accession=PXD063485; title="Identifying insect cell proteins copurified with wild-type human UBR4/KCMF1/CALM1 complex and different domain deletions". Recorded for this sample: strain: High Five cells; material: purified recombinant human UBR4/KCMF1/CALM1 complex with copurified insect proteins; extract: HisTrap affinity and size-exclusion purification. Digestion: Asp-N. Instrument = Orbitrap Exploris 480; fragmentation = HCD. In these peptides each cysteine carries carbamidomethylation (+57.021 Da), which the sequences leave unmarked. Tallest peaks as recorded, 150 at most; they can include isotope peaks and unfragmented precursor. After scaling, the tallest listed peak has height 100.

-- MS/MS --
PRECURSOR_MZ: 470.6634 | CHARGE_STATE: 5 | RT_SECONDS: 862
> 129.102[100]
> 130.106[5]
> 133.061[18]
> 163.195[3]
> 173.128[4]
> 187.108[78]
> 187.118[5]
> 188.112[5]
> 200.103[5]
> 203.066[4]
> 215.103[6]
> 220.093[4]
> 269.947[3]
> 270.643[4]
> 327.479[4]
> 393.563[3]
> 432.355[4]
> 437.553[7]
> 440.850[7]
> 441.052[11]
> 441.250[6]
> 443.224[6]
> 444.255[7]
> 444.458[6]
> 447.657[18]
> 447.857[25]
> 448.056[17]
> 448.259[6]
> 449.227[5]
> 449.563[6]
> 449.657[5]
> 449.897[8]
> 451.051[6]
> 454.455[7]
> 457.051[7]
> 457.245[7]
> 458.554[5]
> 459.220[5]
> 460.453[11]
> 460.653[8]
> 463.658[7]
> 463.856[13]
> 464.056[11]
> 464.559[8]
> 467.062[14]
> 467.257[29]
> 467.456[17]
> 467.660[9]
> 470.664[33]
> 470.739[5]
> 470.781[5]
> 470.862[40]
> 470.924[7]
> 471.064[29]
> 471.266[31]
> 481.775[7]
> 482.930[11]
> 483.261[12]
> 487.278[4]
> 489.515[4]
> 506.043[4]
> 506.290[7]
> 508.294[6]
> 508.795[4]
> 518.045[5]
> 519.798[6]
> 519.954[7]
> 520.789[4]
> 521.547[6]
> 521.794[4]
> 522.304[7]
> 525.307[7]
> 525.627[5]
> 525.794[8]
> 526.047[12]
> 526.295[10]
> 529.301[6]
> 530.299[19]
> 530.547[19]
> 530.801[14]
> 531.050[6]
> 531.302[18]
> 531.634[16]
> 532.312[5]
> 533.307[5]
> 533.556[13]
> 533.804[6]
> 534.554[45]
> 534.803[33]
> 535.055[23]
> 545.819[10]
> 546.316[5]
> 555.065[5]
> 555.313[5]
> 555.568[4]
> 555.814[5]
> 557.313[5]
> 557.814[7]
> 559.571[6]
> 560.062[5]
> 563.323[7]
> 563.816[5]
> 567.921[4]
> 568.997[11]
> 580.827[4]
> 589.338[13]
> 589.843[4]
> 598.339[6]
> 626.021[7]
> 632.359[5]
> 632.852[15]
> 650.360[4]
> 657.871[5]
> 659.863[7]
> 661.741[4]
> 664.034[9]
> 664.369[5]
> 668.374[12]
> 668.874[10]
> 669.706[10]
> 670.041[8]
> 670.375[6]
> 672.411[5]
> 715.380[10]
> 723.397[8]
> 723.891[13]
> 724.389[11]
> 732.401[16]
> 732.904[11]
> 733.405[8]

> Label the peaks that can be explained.
133.061: y1, 220.093: y2, 481.775: y8++, 545.819: y9++, 589.338: y10++, 632.852: y11++, 668.374: y12++, 732.401: y13++, 568.997: y15+++, 669.706: y18+++, 447.657: y20^5, 215.103: b2, 457.245: b4, 203.066: y2-NH3, 580.827: y10-NH3++, 659.863: y12-NH3++, 723.397: y13-H2O++, 723.891: y13-NH3++, 270.643: b5-H2O++, 187.108: a2, 467.062: precursor-H2O^5, 467.257: precursor-NH3^5, 470.664: precursor^5, 188.112: a2 iso1, 447.857: y20^5 iso1, 448.056: y20^5 iso2, 448.259: y20^5 iso3, 467.456: precursor-NH3^5 iso1, 467.660: precursor-NH3^5 iso2, 470.862: precursor^5 iso1, 471.064: precursor^5 iso2, 471.266: precursor^5 iso3, 546.316: y9++ iso1, 589.843: y10++ iso1, 668.874: y12++ iso1, 670.041: y18+++ iso1, 670.375: y18+++ iso2, 724.389: y13-NH3++ iso1, 732.904: y13++ iso1, 733.405: y13++ iso2

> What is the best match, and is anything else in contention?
{"DVKNTSLKQASSKKRQTKTSN": 0.99}